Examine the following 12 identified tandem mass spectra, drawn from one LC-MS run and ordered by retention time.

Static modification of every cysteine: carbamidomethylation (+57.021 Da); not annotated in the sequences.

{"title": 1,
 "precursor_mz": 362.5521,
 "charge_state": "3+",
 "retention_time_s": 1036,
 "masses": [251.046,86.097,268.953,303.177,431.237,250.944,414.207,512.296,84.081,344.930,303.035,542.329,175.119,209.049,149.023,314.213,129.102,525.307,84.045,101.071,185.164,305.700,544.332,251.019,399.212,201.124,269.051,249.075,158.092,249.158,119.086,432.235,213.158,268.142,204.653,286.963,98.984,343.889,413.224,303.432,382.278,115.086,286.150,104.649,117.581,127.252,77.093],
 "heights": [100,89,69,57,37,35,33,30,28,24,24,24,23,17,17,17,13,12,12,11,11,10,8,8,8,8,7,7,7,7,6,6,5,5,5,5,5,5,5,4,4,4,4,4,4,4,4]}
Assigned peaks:
175.119	y1 +R
303.177	y3 +GA
431.237	y4 +Q
129.102	b2++ +KK
542.329	b5 +GID
158.092	y1-NH3
286.150	y3-NH3
413.224	y4-H2O
414.207	y4-NH3
525.307	b5-NH3
84.045	imm(Q-NH3)
84.081	imm(K-NH3)
86.097	imm(L/I)
101.071	imm(Q)
What it could be:
  KKGIDIQGAR (0.99)
Measured neutral mass: 1084.634 Da

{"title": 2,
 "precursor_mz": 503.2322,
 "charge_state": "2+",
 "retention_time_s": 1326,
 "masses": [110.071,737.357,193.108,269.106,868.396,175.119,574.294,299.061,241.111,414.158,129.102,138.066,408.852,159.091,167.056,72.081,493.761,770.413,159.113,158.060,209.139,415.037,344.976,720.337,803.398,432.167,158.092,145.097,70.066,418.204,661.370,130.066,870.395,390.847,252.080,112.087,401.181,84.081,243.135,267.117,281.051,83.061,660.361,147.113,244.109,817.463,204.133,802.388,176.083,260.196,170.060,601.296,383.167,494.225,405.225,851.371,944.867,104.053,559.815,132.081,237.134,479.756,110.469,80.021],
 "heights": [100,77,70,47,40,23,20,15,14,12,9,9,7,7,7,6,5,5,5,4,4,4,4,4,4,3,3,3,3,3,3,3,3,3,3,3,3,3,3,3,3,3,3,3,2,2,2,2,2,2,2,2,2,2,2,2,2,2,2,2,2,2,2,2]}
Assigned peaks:
175.119	y1 +R
418.204	y3 +NE
574.294	y5 +GV
737.357	y6 +Y
868.396	y7 +M
269.106	b2 +HM
432.167	b3 +Y
158.092	y1-NH3
401.181	y3-NH3
720.337	y6-NH3
851.371	y7-NH3
414.158	b3-H2O
241.111	a2
494.225	prec-H2O++
72.081	imm(V)
104.053	imm(M)
110.071	imm(H)
112.087	imm(R-NH3)
What it could be:
  HMYGVNER (0.99)
Measured neutral mass: 1004.450 Da

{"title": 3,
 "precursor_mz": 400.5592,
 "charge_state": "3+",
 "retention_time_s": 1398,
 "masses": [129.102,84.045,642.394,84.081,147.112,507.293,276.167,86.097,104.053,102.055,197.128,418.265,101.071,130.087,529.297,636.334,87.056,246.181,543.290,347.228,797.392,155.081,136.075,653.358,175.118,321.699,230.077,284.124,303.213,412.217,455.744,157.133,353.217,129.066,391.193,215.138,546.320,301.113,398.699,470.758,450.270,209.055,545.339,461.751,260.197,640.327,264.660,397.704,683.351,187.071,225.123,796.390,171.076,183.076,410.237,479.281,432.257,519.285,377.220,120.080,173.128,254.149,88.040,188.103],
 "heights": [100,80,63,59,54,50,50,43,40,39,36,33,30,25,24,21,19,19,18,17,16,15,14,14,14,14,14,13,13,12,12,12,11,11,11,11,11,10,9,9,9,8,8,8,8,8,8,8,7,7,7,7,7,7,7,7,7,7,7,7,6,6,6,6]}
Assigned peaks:
147.112	y1 +K
246.181	y2 +V
347.228	y3 +T
418.265	y4 +A
546.320	y5 +Q
129.102	y1-H2O
130.087	y1-NH3
529.297	y5-NH3
264.660	y5-H2O++
470.758	y9-NH3++
225.123	b2-H2O
353.217	b3-H2O
450.270	b4-H2O
507.293	b5-H2O
254.149	b5-H2O++
636.334	b6-H2O
102.055	a1
215.138	a2
284.124	internal-PGE
412.217	internal-KPGE
84.045	imm(E-H2O)
84.081	imm(K-NH3)
86.097	imm(L/I)
101.071	imm(Q)
What it could be:
  ELKPGEQATVK (0.99)
Measured neutral mass: 1198.656 Da

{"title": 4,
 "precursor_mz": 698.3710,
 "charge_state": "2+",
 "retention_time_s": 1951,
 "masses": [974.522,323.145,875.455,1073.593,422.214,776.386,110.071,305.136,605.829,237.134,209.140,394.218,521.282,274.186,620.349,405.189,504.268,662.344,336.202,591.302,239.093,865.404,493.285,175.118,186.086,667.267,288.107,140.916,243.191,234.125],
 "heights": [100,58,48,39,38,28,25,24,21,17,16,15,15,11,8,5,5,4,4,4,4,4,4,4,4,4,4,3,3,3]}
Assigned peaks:
175.118	y1 +R
274.186	y2 +V
591.302	y5 +STE
662.344	y6 +A
776.386	y7 +N
875.455	y8 +V
974.522	y9 +V
1073.593	y10 +V
605.829	y11++ +H
186.086	b2 +GQ
323.145	b3 +H
422.214	b4 +V
521.282	b5 +V
620.349	b6 +V
305.136	b3-H2O
405.189	b4-NH3
394.218	a4
493.285	a5
209.140	internal-HV-CO
237.134	internal-HV
336.202	internal-HVV
110.071	imm(H)
What it could be:
  GQHVVVNASTEVR (0.99)
Measured neutral mass: 1394.727 Da

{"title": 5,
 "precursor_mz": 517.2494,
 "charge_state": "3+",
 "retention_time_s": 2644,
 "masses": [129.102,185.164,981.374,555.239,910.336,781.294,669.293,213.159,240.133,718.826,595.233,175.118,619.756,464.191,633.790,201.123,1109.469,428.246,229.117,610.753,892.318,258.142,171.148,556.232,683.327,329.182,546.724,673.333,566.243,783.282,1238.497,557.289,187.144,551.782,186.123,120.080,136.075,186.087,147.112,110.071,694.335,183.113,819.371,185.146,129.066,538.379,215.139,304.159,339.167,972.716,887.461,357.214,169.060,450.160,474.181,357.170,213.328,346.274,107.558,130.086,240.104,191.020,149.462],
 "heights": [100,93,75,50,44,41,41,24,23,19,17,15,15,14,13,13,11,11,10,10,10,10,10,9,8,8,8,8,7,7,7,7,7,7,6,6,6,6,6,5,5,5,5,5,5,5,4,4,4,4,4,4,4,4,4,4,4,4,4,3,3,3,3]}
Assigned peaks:
175.118	y1 +R
304.159	y2 +E
464.191	y3 +C
595.233	y4 +M
781.294	y6 +GE
910.336	y7 +E
981.374	y8 +A
1109.469	y9 +K
555.239	y9++
619.756	y10++ +E
669.293	y11++ +V
718.826	y12++ +V
213.159	b2 +IV
892.318	y7-H2O
546.724	y9-NH3++
610.753	y10-H2O++
185.164	a2
201.123	internal-VE-CO
229.117	internal-VE
240.133	internal-EK-H2O
258.142	internal-EK
329.182	internal-EKA
357.214	internal-VEK
428.246	internal-VEKA
What it could be:
  IVVEKAEGEMCER (0.99)
Measured neutral mass: 1548.726 Da

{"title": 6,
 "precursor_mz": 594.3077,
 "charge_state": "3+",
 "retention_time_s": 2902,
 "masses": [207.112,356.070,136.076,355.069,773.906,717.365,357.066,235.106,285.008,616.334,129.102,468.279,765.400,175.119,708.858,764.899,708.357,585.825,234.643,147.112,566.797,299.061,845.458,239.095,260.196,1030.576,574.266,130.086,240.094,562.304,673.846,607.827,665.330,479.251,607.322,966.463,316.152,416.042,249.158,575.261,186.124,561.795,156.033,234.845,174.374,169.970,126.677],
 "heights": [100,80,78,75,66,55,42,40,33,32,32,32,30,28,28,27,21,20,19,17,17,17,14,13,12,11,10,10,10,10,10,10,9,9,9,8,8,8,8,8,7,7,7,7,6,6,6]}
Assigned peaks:
175.119	y1 +R
468.279	y3 +HR
234.643	y3++
566.797	y9++
616.334	y10++ +V
673.846	y11++ +D
717.365	y12++ +S
773.906	y13++ +L
235.106	b2 +AY
607.827	y10-NH3++
665.330	y11-NH3++
708.357	y12-H2O++
708.858	y12-NH3++
764.899	y13-H2O++
765.400	y13-NH3++
207.112	a2
316.152	internal-LSD
136.076	imm(Y)
What it could be:
  AYLSDVHAEVIDHRR (0.99)
Measured neutral mass: 1779.901 Da

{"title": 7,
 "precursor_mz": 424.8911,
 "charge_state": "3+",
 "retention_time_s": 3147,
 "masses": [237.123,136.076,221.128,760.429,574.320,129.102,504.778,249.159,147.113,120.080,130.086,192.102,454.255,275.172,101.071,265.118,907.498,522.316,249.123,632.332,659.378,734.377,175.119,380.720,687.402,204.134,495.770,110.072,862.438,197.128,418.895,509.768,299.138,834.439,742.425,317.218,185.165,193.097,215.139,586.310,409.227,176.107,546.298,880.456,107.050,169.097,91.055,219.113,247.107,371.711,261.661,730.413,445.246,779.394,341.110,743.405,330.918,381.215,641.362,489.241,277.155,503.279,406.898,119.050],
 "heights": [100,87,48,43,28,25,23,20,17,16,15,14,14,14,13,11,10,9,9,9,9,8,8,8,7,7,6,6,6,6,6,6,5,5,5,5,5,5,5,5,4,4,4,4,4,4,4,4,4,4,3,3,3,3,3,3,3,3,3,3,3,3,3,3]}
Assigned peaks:
147.113	y1 +K
275.172	y3 +GA
546.298	y5 +RD
659.378	y6 +I
760.429	y7 +T
380.720	y7++
907.498	y8 +F
454.255	y8++
504.778	y9++ +T
586.310	y10++ +Y
265.118	b2 +TY
129.102	y1-H2O
130.086	y1-NH3
641.362	y6-H2O
742.425	y7-H2O
743.405	y7-NH3
371.711	y7-H2O++
445.246	y8-H2O++
495.770	y9-H2O++
247.107	b2-H2O
237.123	a2
418.895	prec-H2O+++
197.128	internal-TI-H2O
215.139	internal-TI
221.128	internal-TF-CO
249.123	internal-TF
120.080	imm(F)
136.076	imm(Y)
What it could be:
  TYTFTIRDGAK (0.99)
Measured neutral mass: 1271.651 Da
Another precursor seems to contribute: YLAADLGK/2 at m/z 425.74, with y2 204.134, b2 277.155, y3 317.218, y5 503.279, y6 574.320, y7 687.402

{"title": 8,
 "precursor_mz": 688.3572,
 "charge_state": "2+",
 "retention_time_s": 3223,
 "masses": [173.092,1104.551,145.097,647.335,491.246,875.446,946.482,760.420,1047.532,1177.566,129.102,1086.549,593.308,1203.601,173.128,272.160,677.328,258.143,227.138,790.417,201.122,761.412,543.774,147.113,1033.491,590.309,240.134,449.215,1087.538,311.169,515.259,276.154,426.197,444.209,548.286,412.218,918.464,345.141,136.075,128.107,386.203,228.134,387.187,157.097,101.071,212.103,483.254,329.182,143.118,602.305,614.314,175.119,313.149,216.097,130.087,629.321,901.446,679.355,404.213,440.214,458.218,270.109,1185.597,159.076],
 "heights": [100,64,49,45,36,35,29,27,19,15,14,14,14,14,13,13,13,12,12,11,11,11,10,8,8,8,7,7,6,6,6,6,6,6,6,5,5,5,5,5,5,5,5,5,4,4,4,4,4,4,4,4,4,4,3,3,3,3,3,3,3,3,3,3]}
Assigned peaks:
147.113	y1 +K
276.154	y2 +E
404.213	y3 +Q
491.246	y4 +S
590.309	y5 +V
647.335	y6 +G
760.420	y7 +L
875.446	y8 +D
946.482	y9 +A
1047.532	y10 +T
1104.551	y11 +G
173.092	b2 +TA
272.160	b3 +V
329.182	b4 +G
129.102	y1-H2O
130.087	y1-NH3
258.143	y2-H2O
386.203	y3-H2O
387.187	y3-NH3
629.321	y6-H2O
515.259	y10-H2O++
1086.549	y11-H2O
543.774	y11-H2O++
593.308	y12-H2O++
311.169	b4-H2O
412.218	b5-H2O
483.254	b6-H2O
145.097	a2
679.355	prec-H2O++
157.097	internal-VG
159.076	internal-GT
216.097	internal-SQ
228.134	internal-AVG
345.141	internal-SQE
444.209	internal-VSQE
101.071	imm(Q)
What it could be:
  TAVGTADLGVSQEK (0.99)
Measured neutral mass: 1374.700 Da
Another precursor seems to contribute: VTGSDQIEVNGMK/2 at m/z 689.34, with b2 201.122, y4 449.215, y5 548.286, y6 677.328, y8 918.464, y9 1033.491

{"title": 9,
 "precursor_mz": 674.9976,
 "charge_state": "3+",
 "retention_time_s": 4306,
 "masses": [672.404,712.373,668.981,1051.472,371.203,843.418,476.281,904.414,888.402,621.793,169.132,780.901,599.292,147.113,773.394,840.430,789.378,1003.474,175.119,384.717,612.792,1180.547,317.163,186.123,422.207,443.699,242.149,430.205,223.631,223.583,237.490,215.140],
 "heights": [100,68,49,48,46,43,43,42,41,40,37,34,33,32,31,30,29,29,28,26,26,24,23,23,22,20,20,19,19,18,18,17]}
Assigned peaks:
147.113	y1 +K
371.203	y3 +SH
789.378	y7
904.414	y8 +D
1180.547	y10 +LY
317.163	b3 +MGK
599.292	b6 +GPQ
712.373	b7 +I
843.418	b8 +M
422.207	b8++
443.699	y8-H2O++
1003.474	y9-CH4SO
668.981	prec-H2O+++
What it could be:
  MGKGPQIMLYDASM[Oxidation]ISHK (0.85)
  something else (0.15)
Measured neutral mass: 2021.971 Da

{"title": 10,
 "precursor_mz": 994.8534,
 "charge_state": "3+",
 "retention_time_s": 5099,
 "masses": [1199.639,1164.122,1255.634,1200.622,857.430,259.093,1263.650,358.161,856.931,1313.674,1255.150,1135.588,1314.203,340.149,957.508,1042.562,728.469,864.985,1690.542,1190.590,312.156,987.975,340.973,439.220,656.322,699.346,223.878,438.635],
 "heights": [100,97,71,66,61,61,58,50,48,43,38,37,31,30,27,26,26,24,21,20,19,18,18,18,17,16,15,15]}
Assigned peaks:
728.469	y6
957.508	y17++
1042.562	y19++ +AV
1135.588	y21++ +GE
1164.122	y22++ +G
1199.639	y23++ +A
1263.650	y24++ +Q
259.093	b2 +EE
358.161	b3 +V
656.322	b6 +VQA
1255.634	b24++
1255.150	y24-NH3++
340.149	b3-H2O
439.220	b4-H2O
What it could be:
  EEVVQAGGEAVVVQGDVTKEDDVRNIVK (0.90)
Measured neutral mass: 2981.538 Da

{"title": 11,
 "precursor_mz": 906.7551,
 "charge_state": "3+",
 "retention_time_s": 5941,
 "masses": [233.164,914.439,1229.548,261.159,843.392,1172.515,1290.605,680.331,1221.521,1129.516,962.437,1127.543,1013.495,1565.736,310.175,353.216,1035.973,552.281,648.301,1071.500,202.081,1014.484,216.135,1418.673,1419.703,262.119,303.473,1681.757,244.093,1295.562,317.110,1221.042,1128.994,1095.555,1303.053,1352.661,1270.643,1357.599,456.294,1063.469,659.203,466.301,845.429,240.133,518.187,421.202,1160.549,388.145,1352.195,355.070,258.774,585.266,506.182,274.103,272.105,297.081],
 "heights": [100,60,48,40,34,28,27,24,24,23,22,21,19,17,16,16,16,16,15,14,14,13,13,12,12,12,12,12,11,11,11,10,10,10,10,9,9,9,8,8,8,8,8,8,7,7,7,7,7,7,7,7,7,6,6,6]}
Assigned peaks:
310.175	y2 +YK
552.281	y4 +NQ
680.331	y5 +Q
843.392	y6 +Y
914.439	y7 +A
1013.495	y8 +V
1127.543	y9 +N
1290.605	y10 +Y
962.437	y15++
1035.973	y16++ +F
1071.500	y17++ +A
1128.994	y18++ +D
1172.515	y19++ +S
1229.548	y20++ +N
261.159	b2 +IF
648.301	b6
421.202	y3-NH3
1221.042	y20-NH3++
233.164	a2
202.081	internal-NS
244.093	internal-NE
262.119	internal-FN
274.103	internal-SDA
317.110	internal-NSD
388.145	internal-NSDA
506.182	internal-FNED
What it could be:
  IFNSDAFNEDFKYNVAYQNQYK (0.99)
Measured neutral mass: 2717.243 Da

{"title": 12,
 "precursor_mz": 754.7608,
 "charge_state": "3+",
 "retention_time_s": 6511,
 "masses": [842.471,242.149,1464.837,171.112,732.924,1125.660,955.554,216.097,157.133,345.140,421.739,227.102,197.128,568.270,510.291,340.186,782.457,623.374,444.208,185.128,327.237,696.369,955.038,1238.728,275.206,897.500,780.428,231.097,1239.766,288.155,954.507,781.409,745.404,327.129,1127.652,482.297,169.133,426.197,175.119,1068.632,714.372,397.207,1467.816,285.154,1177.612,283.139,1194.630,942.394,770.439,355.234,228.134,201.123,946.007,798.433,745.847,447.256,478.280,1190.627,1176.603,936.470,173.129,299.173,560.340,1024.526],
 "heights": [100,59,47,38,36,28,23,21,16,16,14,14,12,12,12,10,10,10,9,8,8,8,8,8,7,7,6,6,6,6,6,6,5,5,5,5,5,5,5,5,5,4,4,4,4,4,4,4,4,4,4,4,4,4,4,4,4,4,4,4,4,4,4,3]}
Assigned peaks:
275.206	y2 +KK
447.256	y4 +GD
560.340	y5 +L
842.471	y8 +PGQ
421.739	y8++
955.554	y9 +I
478.280	y9++
1068.632	y10 +I
1125.660	y11 +G
1464.837	y14 +PEI
732.924	y14++
782.457	y15++ +V
897.500	y17++ +TE
171.112	b2 +GL
242.149	b3 +A
355.234	b4 +I
798.433	b8
1024.526	b10 +PE
1194.630	b12 +IG
946.007	y18-NH3++
780.428	b8-H2O
781.409	b8-NH3
1177.612	b12-NH3
327.237	a4
770.439	a8
157.133	internal-LA-CO
169.133	internal-VP-CO
185.128	internal-LA
197.128	internal-VP
216.097	internal-NT
227.102	internal-PE
228.134	internal-IN
231.097	internal-TE
283.139	internal-PGQ
299.173	internal-AIN
327.129	internal-NTE-H2O
340.186	internal-PEI
345.140	internal-NTE
397.207	internal-PEIG
444.208	internal-NTEV
510.291	internal-PEIGI
568.270	internal-PGQLGD
623.374	internal-PEIGII
What it could be:
  GLAINTEVPEIGIIPGQLGDKK (0.99)
Measured neutral mass: 2261.261 Da

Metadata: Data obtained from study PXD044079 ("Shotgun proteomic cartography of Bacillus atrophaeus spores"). In terms of species, the sample is from Bacillus atrophaeus ATCC 9372. Sample details: strain: ATCC 9372; material: spores; extract: SDS-PAGE single band, trypsin digest. Digestion of the proteins employed trypsin. Instrument = Q Exactive HF.